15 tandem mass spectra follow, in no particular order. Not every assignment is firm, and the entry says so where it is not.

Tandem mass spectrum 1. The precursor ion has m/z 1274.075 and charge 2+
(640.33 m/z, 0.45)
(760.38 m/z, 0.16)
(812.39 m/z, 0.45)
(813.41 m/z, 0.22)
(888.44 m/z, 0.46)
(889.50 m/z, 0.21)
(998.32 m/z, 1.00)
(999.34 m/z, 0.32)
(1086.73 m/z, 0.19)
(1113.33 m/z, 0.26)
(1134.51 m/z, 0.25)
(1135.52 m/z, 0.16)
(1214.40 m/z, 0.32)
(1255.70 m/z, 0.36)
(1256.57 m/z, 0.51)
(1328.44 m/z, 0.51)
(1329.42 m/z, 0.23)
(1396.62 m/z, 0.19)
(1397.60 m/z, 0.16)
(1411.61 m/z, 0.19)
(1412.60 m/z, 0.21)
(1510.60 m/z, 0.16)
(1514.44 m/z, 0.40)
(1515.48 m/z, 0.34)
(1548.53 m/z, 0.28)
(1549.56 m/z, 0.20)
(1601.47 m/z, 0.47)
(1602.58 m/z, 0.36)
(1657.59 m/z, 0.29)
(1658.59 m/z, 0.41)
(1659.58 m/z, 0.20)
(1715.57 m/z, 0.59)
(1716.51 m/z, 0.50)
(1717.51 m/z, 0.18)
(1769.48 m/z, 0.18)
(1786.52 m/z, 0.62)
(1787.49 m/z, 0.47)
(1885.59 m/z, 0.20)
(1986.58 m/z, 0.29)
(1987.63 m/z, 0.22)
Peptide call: LPYWTVANSWNTDWGDNGFFR with an M+1 precursor, probability 80% / LPYWTVAN(deam)SWNTDWGDNGFFR, probability 5%
Protein match: Peptidase C1A papain C-terminal domain-containing protein (BEMITA_LOCUS5448, A0A9P0F049)
Protein positions: 301-321
Protein's organism: Bemisia tabaci
Measured neutral mass: 2546.135 Da (M+1 peak)
Peak identities under the best match: y8 998.32, y15 1786.52, y14 1715.57, y11 1328.44, y14+i 1716.51, y15+i 1787.49, y13 1601.47, y7 812.39, y5 640.33, y12 1514.44, y13+i 1602.58, y12+i 1515.48, y10 1214.40, y8+i 999.34, y17 1986.58, b13 1548.53, y9 1113.33, y11+i 1329.42, y17+i 1987.63, y16 1885.59, b13+i 1549.56, y18^2 1086.73, y15-17 1769.48, b6 760.38

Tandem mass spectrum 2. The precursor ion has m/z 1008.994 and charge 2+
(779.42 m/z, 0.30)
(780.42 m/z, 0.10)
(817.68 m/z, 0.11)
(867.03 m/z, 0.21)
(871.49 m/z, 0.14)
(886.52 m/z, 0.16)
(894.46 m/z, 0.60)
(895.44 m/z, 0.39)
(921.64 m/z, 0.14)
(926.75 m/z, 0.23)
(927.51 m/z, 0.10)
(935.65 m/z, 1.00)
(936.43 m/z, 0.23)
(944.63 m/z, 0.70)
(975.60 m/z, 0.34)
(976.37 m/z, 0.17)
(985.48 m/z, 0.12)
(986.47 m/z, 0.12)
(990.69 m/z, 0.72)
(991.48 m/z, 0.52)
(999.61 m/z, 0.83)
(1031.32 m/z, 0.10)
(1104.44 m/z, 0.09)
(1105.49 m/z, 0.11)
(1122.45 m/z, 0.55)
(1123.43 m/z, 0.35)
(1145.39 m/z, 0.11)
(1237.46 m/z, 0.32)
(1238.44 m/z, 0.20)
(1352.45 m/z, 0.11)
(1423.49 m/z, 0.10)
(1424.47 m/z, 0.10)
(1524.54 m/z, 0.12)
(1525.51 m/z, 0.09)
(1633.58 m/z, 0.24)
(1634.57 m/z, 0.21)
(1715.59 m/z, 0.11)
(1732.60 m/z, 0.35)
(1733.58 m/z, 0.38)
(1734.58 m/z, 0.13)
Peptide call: KVTYTADDHN(deam)GFNAVVHK, probability 85% / KVTYTADDHNGFNAVVHK with an M+1 precursor, probability 5%
Either deamidation, or the instrument picked a heavier isotope.
Protein match: Cuticular protein (BEMITA_LOCUS6247, A0A9P0G4X8)
Protein positions: 116-133
Protein's organism: Bemisia tabaci
Measured neutral mass: 2015.973 Da
Order taken from the database: V2-T5, A6-D7, G11-K18
Peak identities under the best match: precursor-18^2 999.61, y17^2 944.63, b8 894.46, b8+i 895.44, y10 1123.43, b7 779.42, y16-18^2 886.52, y8 871.49, y9 986.47, b16-18 1715.59, y13 1424.47, b9 1031.32, b7+i 780.42

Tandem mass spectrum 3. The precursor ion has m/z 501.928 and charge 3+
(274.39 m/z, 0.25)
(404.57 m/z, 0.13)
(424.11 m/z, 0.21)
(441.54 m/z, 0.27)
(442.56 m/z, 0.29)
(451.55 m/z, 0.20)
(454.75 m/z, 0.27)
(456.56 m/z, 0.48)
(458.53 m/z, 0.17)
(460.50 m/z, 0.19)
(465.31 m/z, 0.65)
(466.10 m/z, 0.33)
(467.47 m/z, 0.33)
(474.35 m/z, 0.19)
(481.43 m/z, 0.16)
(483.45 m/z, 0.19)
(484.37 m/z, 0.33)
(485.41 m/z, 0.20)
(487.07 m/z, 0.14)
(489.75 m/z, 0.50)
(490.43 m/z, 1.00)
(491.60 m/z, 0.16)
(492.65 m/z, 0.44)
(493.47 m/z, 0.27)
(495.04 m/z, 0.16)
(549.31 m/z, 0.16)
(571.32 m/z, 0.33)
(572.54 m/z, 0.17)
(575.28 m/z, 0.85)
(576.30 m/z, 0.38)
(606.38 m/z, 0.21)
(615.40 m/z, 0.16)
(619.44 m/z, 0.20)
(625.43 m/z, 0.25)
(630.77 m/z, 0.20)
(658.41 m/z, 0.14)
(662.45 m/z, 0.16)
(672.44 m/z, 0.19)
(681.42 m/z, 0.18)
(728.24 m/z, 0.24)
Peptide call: FRAPVSN(deam)GVTNGQR, probability 35%
Measured neutral mass: 1502.762 Da
Peak identities: y5 575.28, b9^2 465.31, y5+i 576.30, b5 571.32, y9^2 467.47, y4 474.35, b6 658.41

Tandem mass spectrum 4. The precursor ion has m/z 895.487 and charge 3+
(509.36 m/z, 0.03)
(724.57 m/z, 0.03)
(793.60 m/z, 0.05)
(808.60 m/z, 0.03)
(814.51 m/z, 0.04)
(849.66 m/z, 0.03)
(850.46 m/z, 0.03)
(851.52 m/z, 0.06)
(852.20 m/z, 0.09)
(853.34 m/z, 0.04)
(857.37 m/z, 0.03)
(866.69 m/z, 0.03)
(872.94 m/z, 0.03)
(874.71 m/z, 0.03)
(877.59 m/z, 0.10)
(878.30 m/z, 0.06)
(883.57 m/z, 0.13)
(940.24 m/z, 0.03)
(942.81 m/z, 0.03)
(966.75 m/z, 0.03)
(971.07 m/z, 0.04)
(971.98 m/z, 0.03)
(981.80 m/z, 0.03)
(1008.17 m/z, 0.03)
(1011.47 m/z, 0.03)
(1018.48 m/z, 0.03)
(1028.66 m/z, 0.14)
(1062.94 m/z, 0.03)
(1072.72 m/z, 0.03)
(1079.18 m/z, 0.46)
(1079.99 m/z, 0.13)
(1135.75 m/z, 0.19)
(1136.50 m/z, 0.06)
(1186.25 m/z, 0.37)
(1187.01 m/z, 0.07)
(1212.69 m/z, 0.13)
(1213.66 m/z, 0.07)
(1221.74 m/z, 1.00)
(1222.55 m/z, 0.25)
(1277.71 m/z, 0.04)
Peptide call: LQATITDLELSLDVANKNNLELQK with an M+1 precursor, probability 90%
Protein match: Myosin tail domain-containing protein (BEMITA_LOCUS10627, A0A9P0ADE7)
Protein positions: 298-321
Protein's organism: Bemisia tabaci
Measured neutral mass: 2683.439 Da (M+1 peak)
Order taken from the database: L1-Q2, D7-L10, S11-K24
Peak identities: y22^2 1221.74, y19^2 1079.18, y21^2 1186.25, y20^2 1135.75, y18^2 1028.66, y22-18^2 1212.69, y14^2 793.60, b5-18 509.36

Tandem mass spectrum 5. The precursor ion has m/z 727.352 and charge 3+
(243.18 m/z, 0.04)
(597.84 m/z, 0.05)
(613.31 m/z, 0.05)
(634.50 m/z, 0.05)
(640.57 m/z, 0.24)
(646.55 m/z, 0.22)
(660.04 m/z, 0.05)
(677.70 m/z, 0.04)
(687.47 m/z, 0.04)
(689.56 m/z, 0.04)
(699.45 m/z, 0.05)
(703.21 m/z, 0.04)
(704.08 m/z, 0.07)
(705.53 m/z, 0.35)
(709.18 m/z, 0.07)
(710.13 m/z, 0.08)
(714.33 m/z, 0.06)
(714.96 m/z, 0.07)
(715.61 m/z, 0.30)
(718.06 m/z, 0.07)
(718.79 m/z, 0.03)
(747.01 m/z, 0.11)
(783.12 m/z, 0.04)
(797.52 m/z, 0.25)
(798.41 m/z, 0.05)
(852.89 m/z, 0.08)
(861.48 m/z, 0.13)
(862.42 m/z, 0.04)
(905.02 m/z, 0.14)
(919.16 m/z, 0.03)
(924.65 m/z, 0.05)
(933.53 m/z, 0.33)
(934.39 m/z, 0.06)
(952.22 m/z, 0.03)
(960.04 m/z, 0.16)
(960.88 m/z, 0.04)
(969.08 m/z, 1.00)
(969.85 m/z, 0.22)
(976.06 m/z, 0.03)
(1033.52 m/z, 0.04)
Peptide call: LEAGSQTSSSSFHSSGVNAGIR with an M+1 precursor, probability 99%
Protein match: Uncharacterized protein (BEMITA_LOCUS9348, A0A9P0F656)
Protein positions: 105-126
Protein's organism: Bemisia tabaci
Measured neutral mass: 2179.034 Da (M+1 peak)
Order taken from the database: S5-Q6, S10-R22
Peak identities: y20^2 969.08, y19^2 933.53, y16^2 797.52, y20-18^3 640.57, y20^3 646.55, y20-18^2 960.04, y18^2 905.02, b9 or y17^2 861.48, y15^2 747.01, y13^2 660.04, y21^2 1033.52, b2 243.18, b7 687.47

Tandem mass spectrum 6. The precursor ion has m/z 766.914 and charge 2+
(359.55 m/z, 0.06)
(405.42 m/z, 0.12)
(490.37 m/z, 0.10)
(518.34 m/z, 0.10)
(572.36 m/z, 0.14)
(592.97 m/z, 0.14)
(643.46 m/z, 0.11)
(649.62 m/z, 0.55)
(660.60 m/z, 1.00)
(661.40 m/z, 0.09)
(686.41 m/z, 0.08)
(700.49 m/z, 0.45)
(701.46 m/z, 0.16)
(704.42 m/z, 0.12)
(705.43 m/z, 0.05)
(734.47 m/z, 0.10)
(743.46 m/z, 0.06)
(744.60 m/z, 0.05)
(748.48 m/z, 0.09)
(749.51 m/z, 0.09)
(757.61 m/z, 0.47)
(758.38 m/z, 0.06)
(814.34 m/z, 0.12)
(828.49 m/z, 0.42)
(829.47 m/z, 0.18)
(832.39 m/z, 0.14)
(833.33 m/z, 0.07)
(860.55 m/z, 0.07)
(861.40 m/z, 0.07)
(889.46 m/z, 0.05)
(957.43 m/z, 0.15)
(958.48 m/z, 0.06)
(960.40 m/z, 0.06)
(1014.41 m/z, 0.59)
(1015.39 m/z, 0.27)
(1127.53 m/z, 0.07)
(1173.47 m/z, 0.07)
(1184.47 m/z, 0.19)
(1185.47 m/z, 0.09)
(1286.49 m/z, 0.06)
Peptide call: YAIGLGEGAGANVIAR with an M+1 precursor, probability 99%
Protein match: N-myc downstream regulated (BEMITA_LOCUS12857, A0A9P0CF62)
Protein positions: 136-151
Protein's organism: Bemisia tabaci
Measured neutral mass: 1531.813 Da (M+1 peak)
Order taken from the database: Y1-A2, G8-A9, N12-V13, A15-R16
Peak identities: y11 1014.41, y14^2 649.62, precursor-18^2 757.61, y7 700.49, y9 828.49, y11+i 1015.39, y13 1184.47, y9+i 829.47, y7+i 701.46, y10 957.43, b9 832.39, y13^2 592.97, y5 572.36, b7 704.42, b4 405.42, b9-18 814.34, y6 643.46, a5 490.37, b5 518.34, y13+i 1185.47, b7-18 686.41, a10 861.40, b13 1173.47, y12 1127.53, b9+i 833.33, b8-18 743.46, y10+i 958.48, b11 960.40, b14 1286.49, b7+i 705.43, b10 889.46

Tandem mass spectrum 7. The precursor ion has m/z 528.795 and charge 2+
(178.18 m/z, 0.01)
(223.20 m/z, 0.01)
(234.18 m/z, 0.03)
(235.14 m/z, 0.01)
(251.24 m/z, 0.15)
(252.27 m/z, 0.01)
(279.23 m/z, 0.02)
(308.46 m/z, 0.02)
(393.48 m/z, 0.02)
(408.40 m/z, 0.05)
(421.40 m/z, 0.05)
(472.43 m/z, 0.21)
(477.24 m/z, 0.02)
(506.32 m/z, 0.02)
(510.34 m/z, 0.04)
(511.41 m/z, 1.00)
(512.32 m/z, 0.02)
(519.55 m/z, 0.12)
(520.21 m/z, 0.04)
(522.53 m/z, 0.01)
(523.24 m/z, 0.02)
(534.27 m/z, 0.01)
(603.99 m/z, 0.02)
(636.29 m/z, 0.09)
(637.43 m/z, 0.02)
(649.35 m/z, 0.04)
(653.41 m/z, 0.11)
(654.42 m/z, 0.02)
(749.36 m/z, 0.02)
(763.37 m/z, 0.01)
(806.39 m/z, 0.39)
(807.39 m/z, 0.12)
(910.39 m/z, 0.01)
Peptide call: LHGIIN(deam)NFK, probability 98%
Protein match: Oligomycin sensitivity conferral protein (BEMITA_LOCUS4477, A0A9P0A8A5)
Protein positions: 117-125
Protein's organism: Bemisia tabaci
Measured neutral mass: 1055.575 Da
Order taken from the database: I5-N6, F8-K9
Peak identities: y7 806.39, y8^2 472.43, b2 251.24, y7+i 807.39, precursor-18^2 519.55, y5 636.29, y3 408.40, b4 421.40, b6 649.35, b2-17 234.18, y5+i 637.43, y6 749.36, b7 763.37

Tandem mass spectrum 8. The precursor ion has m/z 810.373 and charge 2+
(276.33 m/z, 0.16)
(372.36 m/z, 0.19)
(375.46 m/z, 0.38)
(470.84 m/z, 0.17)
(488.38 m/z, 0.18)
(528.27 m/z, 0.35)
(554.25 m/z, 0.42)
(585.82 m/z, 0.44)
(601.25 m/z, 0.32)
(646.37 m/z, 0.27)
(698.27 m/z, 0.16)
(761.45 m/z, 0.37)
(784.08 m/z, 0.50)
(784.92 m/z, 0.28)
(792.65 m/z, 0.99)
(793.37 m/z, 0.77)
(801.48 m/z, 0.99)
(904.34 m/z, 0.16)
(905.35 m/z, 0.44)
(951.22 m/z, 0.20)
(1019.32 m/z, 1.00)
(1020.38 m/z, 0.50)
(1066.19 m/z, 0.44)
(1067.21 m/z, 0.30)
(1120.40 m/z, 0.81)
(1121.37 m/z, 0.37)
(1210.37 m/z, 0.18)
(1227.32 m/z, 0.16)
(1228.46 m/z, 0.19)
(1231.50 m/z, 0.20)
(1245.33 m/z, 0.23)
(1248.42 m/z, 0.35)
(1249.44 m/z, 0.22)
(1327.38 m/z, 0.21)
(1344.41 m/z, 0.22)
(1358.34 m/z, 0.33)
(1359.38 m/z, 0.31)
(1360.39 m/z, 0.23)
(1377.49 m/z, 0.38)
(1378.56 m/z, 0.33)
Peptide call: NQEQTNGSN(deam)GTIVEK, probability 95%
Protein match: GTP cyclohydrolase 1 (BEMITA_LOCUS1965, A0A9P0A281)
Protein positions: 64-78
Protein's organism: Bemisia tabaci
Measured neutral mass: 1618.731 Da
Order taken from the database: N1-Q2, G7-S8, G10-T11, E14-K15
Peak identities: y10 1019.32, precursor-18^2 801.48, y11 1120.40, y10+i 1020.38, y9 905.35, y13 1377.49, y11+i 1121.37, y7 761.45, y12 1248.42, y13+i 1378.56, b5 601.25, y6 646.37, b12 1245.33, y12+i 1249.44, b13 1344.41, b13-17 1327.38, y12-17 1231.50, y7-18^2 or b3 372.36, b12-17 1228.46, y4 488.38, b12-18 1227.32, b6-17 698.27, y2 276.33

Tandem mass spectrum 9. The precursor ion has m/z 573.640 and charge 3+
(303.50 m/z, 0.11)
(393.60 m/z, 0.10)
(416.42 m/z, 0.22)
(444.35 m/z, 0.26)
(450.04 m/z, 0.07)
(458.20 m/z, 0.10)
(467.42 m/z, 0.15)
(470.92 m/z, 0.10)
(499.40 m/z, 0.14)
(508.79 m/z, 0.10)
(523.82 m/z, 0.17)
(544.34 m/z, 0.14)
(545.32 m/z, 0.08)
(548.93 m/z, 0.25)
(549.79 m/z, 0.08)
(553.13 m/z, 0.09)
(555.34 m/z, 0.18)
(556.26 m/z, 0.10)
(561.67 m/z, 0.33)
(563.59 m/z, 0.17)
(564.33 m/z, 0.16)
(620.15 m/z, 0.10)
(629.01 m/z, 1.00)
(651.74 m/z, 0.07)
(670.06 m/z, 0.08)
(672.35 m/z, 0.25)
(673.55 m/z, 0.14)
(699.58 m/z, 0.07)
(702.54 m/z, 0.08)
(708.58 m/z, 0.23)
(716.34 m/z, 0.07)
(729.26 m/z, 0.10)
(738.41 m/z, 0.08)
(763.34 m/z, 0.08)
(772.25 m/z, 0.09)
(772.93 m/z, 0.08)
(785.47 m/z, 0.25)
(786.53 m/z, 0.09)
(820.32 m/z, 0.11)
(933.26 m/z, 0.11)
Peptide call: EANFPNFILQQLQR with an M+1 precursor, probability 99%
Protein match: RNA helicase (BEMITA_LOCUS7663, A0A9P0G562)
Protein positions: 139-152
Protein's organism: Bemisia tabaci
Measured neutral mass: 1717.898 Da (M+1 peak)
Order taken from the database: E1-N3, P5-F7, Q13-R14
Peak identities: y10^2 629.01, y6 785.47, y5 672.35, b12^2 708.58, y3 416.42, b8^2 467.42, y4 544.34, y5+i 673.55, b8 933.26, b7 820.32, b8-18^2 458.20, y6+i 786.53, y11^2 702.54, y7^2 450.04, b12-18^2 699.58, b11^2 651.74

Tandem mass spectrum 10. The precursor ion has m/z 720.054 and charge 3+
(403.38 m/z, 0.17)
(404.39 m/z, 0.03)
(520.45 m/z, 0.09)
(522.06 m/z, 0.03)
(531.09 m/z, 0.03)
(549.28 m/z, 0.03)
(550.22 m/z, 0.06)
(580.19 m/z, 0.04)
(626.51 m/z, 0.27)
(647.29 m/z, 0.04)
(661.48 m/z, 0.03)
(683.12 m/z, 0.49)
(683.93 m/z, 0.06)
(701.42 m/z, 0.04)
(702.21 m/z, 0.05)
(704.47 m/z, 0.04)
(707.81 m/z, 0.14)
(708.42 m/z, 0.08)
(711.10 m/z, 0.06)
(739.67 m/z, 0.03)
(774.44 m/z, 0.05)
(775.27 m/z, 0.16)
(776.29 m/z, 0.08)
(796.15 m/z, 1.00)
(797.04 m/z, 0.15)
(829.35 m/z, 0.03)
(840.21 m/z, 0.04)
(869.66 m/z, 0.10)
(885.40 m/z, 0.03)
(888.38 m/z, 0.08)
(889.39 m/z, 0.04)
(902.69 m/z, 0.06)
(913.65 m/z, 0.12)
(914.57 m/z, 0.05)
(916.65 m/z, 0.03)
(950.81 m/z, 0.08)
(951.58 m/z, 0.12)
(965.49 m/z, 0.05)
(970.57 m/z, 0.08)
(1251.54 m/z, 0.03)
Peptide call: QQYFPEIPDHQIILFLR with an M+1 precursor, probability 99%
Protein match: CRAL-TRIO domain-containing protein (BEMITA_LOCUS8429, A0A9P0AE36)
Protein positions: 36-52
Protein's organism: Bemisia tabaci
Measured neutral mass: 2157.140 Da (M+1 peak)
Order taken from the database: P5-E6, P8-D9, I13-R17
Peak identities: y13^2 796.15, y11^2 683.12, y10^2 626.51, b6-18 775.27, y14^2 869.66, y8^2 520.45, b6-18+i 776.29, y15^2 950.81, b7-18 888.38, b4-17 550.22, y7 902.69, y6 774.44, y14^3 580.19, b5-17 647.29, y10 1251.54, y5 661.48, b4-18 549.28

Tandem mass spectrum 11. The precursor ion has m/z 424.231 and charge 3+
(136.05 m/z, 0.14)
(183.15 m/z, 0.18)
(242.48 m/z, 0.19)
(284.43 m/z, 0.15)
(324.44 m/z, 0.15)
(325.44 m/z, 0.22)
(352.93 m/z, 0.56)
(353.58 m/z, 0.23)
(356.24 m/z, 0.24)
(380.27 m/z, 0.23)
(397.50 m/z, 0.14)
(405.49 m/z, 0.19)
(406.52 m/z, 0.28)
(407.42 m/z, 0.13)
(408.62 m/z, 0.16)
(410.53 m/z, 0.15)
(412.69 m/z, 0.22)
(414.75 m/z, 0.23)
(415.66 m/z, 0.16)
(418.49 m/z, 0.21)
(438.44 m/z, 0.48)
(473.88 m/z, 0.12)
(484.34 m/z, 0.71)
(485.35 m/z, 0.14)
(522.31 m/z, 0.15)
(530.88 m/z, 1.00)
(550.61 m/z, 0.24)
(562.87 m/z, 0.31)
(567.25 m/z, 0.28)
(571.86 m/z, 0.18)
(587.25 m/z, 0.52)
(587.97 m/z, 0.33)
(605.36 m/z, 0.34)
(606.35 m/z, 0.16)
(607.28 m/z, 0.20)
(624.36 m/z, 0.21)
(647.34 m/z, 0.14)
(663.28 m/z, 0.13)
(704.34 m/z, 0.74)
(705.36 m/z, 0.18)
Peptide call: PLNLEGYSIHK, probability 99%
Protein match: Troponin T (BEMITA_LOCUS5812, A0A9P0C9B1)
Protein positions: 166-176
Protein's organism: Bemisia tabaci
Measured neutral mass: 1269.671 Da
Order taken from the database: L4-E5, S8-H10
Peak identities: y9^2 530.88, y6 704.34, y4 484.34, y6^2 352.93, y10^2 587.25, b10^2 562.87, b5 567.25, y3-17 380.27, b6 624.36, precursor-18^3 418.49, y6+i 705.36, a2 183.15, b5^2 or y2 284.43, y5^2 324.44, y5 647.34, Y immonium 136.05, y4+i 485.35, y8^2 473.88

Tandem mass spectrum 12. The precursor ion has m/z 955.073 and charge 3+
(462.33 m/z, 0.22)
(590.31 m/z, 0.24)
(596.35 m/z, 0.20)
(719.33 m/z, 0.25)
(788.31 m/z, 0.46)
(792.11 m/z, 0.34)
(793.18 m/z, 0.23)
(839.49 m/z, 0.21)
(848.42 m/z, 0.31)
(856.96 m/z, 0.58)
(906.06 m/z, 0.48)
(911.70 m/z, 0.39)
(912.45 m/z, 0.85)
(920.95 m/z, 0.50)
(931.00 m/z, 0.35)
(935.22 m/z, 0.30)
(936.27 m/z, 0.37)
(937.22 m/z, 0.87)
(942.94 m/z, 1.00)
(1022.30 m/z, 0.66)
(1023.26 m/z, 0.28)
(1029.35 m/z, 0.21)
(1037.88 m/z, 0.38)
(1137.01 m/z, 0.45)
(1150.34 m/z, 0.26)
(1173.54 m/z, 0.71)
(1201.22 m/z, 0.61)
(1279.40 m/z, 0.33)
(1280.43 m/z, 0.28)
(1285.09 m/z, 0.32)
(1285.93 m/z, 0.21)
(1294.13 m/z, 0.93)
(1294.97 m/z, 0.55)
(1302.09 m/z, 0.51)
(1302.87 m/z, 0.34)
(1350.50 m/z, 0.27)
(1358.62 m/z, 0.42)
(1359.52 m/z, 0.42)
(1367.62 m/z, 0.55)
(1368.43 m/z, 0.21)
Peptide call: unknown
Measured neutral mass: 2862.197 Da

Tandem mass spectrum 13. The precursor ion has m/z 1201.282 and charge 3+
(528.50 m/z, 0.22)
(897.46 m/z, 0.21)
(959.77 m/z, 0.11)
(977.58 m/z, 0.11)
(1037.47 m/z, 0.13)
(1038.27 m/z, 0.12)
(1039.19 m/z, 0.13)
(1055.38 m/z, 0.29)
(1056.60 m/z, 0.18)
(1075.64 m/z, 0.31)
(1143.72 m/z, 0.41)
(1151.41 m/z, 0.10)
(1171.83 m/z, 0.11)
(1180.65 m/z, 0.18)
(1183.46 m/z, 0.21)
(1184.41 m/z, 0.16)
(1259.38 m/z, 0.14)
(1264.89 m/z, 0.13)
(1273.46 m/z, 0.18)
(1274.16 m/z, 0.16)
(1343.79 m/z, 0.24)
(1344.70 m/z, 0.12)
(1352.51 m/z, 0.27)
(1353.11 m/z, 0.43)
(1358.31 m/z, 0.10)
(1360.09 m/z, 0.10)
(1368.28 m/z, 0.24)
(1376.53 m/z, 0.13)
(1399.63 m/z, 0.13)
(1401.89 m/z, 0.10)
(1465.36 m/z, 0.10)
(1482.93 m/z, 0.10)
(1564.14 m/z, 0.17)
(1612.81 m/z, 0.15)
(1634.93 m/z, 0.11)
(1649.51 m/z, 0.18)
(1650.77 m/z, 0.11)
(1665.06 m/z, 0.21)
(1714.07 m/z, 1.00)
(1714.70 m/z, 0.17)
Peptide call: LIDVNDNIPTFTEVVSGFVLEN(deam)EPPGTAVMQVR, probability 50% / LIDVNDNIPTFTEVVSGFVLENEPPGTAVMQVR with an M+1 precursor, probability 5%
Either deamidation, or the instrument picked a heavier isotope.
Measured neutral mass: 3600.824 Da
Peak identities under the best match: b32^2 1714.07, y25^2 1353.11, y10 1055.38, b12 1343.79, y10^2 528.50, b31^2 1665.06, b8 897.46, y22^2 1180.65, b23^2 1274.16, y10-18 1037.47, b26^2 1399.63, b12+i 1344.70

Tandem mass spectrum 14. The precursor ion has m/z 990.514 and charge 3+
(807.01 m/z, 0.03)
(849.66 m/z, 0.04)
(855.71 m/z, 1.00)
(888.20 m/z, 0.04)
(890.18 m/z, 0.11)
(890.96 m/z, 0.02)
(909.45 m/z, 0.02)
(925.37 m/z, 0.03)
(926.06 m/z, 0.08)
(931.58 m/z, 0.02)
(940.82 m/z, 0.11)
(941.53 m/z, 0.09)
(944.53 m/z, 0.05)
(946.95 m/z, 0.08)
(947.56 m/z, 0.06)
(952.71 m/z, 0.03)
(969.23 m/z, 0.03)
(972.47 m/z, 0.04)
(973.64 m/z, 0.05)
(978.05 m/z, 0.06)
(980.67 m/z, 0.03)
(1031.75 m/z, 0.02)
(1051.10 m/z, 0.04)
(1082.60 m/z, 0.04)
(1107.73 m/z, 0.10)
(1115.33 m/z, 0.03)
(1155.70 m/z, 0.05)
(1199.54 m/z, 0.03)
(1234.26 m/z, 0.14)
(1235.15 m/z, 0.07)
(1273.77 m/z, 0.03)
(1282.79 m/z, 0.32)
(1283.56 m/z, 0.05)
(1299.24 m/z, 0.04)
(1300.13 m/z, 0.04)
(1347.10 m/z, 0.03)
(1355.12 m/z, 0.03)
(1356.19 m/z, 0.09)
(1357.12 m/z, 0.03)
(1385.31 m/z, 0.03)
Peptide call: EAGFPPGVINVLPGYGDAGAALVHHPGIDK with an M+1 precursor, probability 50%
Measured neutral mass: 2968.520 Da (M+1 peak)
Peak identities: y26^3 855.71, y26^2 1282.79, y25^2 1234.26, y22^2 1107.73, y27^2 1356.19, y19^2 944.53, y21^2 1051.10

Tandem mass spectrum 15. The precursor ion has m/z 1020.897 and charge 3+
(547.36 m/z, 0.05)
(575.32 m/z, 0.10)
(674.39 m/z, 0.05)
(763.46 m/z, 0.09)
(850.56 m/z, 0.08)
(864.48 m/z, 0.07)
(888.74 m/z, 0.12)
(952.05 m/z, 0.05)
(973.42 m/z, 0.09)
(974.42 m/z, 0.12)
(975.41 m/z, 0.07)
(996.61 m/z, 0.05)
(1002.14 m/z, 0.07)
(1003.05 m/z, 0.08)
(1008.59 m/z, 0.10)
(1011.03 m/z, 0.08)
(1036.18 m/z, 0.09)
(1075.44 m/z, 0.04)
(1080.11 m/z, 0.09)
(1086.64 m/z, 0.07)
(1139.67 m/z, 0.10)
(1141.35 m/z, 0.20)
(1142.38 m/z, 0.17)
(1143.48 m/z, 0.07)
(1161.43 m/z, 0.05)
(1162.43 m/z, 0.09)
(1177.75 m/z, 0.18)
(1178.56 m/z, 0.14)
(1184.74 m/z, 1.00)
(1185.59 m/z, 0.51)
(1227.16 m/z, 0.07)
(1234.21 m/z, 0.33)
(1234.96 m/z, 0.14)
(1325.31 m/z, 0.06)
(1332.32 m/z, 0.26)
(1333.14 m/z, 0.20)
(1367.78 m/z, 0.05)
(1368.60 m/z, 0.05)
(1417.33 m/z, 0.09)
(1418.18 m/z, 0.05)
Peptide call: QPVAPVVPVTPAPEVVHYQSVTPSPPPIR with an M+2 precursor, probability 90%
Protein match: Chitinase-like protein (A0A8K1P6M2)
Protein positions: 1613-1641
Protein's organism: Bemisia tabaci
Measured neutral mass: 3059.669 Da (M+2 peak)
Order taken from the database: Q1-P2, P5-V6, P8-V9, P11-A12, P13-V21, P23-R29
Peak identities: y22^2 1184.74, y23^2 1234.21, y25^2 1332.32, y25^3 888.74, b12-17 or b22-18^2 1139.67, b6-17 575.32, y7 763.46, y19^2 1036.18, y27^2 1417.33, y8 864.48, y20^2 1086.64, y26^2 1367.78, b7-17 674.39, y17^2 952.05

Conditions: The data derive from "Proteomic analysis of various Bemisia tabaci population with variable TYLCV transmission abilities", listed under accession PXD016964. Material from Bemisia tabaci was analysed. Conditions of this sample: material: whole adult insects; medium: cotton seedlings. Enzyme: trypsin. The data come from LTQ Orbitrap Velos. Fragments were measured at unit resolution, so match them within 0.5 m/z.